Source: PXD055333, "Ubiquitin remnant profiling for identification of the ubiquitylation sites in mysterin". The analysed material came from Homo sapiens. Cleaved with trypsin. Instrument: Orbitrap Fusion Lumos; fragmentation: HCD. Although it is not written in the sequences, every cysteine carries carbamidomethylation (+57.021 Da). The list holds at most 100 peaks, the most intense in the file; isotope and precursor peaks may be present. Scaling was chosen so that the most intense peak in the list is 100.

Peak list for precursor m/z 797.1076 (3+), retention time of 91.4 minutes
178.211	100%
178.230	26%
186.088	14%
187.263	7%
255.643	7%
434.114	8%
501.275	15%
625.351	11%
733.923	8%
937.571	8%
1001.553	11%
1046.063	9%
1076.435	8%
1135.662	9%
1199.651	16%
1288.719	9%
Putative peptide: ANIPWK[GG]VPGLPTPIENM[Oxidation]ILR (60%)
Neutral mass: 2388.301 Da
Fragment matches: b2 = 186.088 | y8^2 = 501.275 | internal PWK[GG]V = 625.351 | y8 = 1001.553 | y17^2 = 1046.063 | y10 = 1199.651